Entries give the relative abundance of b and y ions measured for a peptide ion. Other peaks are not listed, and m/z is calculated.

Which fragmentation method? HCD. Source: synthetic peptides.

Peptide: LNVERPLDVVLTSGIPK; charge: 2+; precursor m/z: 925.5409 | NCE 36
147.113 27 [y1]
228.134 7 [b2]
244.166 100 [y2]
518.793 16 [b9(2+)]
568.327 8 [b10(2+)]
612.346 7 [b5]
937.510 35 [b8]
1036.579 26 [b9]
1135.647 33 [b10]
1248.731 10 [b11]
1493.832 45 [b14]
1606.916 22 [b15]

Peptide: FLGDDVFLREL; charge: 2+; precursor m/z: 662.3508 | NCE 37
132.102 1 [y1]
261.160 14 [b2]
318.181 3 [b3]
417.246 11 [y3]
433.208 2 [b4]
530.330 11 [y4]
548.235 2 [b5]
647.304 2 [b6]
677.398 29 [y5]
776.466 33 [y6]
891.493 27 [y7]
1006.520 10 [y8]
1063.542 100 [y9]
1063.557 100 [b9]
1176.626 11 [y10]

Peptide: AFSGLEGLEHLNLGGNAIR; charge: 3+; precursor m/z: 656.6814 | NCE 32
175.119 12 [y1]
219.113 37 [b2]
288.203 3 [y2]
306.145 8 [b3]
359.240 2 [y3]
363.166 3 [b4]
530.305 7 [y5]
532.802 21 [y10(2+)]
587.326 36 [y6]
597.323 8 [y11(2+)]
653.865 5 [y12(2+)]
662.314 2 [b7]
682.376 43 [y13(2+)]
700.410 17 [y7]
746.897 42 [y14(2+)]
775.398 5 [b8]
803.439 14 [y15(2+)]
805.402 2 [b16(2+)]
814.453 46 [y8]
831.950 39 [y16(2+)]
875.466 100 [y17(2+)]
927.537 31 [y9]
949.000 3 [y18(2+)]
1064.596 24 [y10]
1193.639 12 [y11]
1363.744 5 [y13]

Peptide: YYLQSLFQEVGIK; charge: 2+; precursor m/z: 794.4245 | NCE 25
147.113 10 [y1]
260.197 3 [y2]
317.218 25 [y3]
327.134 83 [b2]
416.287 11 [y4]
440.218 28 [b3]
545.329 13 [y5]
568.277 19 [b4]
574.819 8 [y10(2+)]
631.361 38 [y11(2+)]
655.309 5 [b5]
673.388 17 [y6]
712.893 7 [y12(2+)]
768.393 8 [b6]
820.456 57 [y7]
915.461 3 [b7]
933.540 31 [y8]
1020.572 100 [y9]
1043.520 1 [b8]
1148.631 53 [y10]
1172.562 4 [b9]
1261.715 37 [y11]
1271.631 6 [b10]
1328.652 1 [b11]
1424.778 1 [y12]
1441.736 1 [b12]

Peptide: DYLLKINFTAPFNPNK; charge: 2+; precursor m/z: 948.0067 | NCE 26
147.113 2 [y1]
261.156 2 [y2]
279.098 35 [b2]
358.208 65 [y3]
392.182 100 [b3]
472.251 15 [y4]
505.266 44 [b4]
619.320 4 [y5]
633.361 7 [b5]
695.878 41 [y12(2+)]
716.373 94 [y6]
746.445 59 [b6]
752.420 33 [y13(2+)]
769.406 3 [b13(2+)]
787.410 30 [y7]
808.962 16 [y14(2+)]
860.488 16 [b7]
888.457 37 [y8]
890.493 41 [y15(2+)]
1007.556 16 [b8]
1035.526 29 [y9]
1108.604 8 [b9]
1149.569 83 [y10]
1179.641 34 [b10]
1262.653 71 [y11]
1390.748 27 [y12]
1423.762 7 [b12]
1503.832 7 [y13]
1537.805 11 [b13]

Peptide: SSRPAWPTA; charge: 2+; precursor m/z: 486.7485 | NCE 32
175.071 1 [b2]
191.103 6 [y2]
288.155 26 [y3]
331.172 12 [b3]
343.174 6 [b6(2+)]
391.701 4 [b7(2+)]
428.225 2 [b4]
442.225 1 [b8(2+)]
474.235 1 [y4]
499.262 23 [b5]
685.342 100 [b6]
798.426 1 [y7]
883.442 1 [b8]

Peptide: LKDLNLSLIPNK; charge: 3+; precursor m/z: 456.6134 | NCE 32
147.113 14 [y1]
242.186 6 [b2]
261.156 15 [y2]
357.213 5 [b3]
358.208 100 [y3]
471.293 17 [y4]
584.340 13 [b5]
671.409 11 [y6]
784.456 4 [b7]

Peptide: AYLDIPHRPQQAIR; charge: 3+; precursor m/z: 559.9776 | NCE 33
175.119 8 [y1]
235.108 24 [b2]
288.203 1 [y2]
348.192 3 [b3]
356.709 1 [y6(2+)]
434.759 4 [y7(2+)]
463.219 9 [b4]
487.299 1 [y4]
503.289 7 [y8(2+)]
551.815 100 [y9(2+)]
576.303 1 [b5]
608.357 62 [y10(2+)]
665.871 55 [y11(2+)]
712.410 7 [y6]
722.413 59 [y12(2+)]
803.944 6 [y13(2+)]
868.511 1 [y7]

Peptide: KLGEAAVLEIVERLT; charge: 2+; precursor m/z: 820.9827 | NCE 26
233.150 2 [y2]
242.186 21 [b2]
299.208 4 [b3]
389.251 19 [y3]
428.250 17 [b4]
499.287 22 [b5]
518.293 16 [y4]
570.325 26 [b6]
617.362 23 [y5]
669.393 44 [b7]
704.912 39 [b13(2+)]
730.446 24 [y6]
756.935 7 [y14(2+)]
761.454 100 [b14(2+)]
782.477 25 [b8]
859.488 36 [y7]
911.520 15 [b9]
972.572 52 [y8]
1024.604 11 [b10]
1071.641 28 [y9]
1123.672 6 [b11]
1142.678 25 [y10]
1213.715 22 [y11]
1252.715 4 [b12]
1342.758 2 [y12]
1399.779 17 [y13]
1512.863 3 [y14]